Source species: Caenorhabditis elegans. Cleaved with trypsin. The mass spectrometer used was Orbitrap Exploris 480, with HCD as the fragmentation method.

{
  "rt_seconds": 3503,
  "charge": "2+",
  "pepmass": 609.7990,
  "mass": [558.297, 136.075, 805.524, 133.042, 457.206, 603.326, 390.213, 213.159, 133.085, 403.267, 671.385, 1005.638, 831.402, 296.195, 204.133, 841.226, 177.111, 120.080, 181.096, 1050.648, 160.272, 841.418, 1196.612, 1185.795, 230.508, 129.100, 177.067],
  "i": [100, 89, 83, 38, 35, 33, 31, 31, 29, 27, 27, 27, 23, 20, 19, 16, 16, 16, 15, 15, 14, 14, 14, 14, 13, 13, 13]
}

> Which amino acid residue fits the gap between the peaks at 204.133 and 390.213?
Gap: 186.080 | Match: tryptophan (W) | Residue mass: 186.079

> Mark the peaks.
[(204.13, "y2 +GK"), (390.21, "y3 +W"), (558.30, "y5 +PA"), (671.39, "y6 +L"), (831.40, "y7 +C(cam)"), (129.10, "y1-H2O"), (133.04, "C(cam) immonium"), (136.08, "Y immonium")]

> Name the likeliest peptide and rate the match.
(pyro)-QLYC(cam)LPAWGK
Match confidence: 0.90

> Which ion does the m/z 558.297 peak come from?
m/z 558.297, ion y5, the last 5 residues (PAWGK), charge 1+.

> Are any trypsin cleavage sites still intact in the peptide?
None present.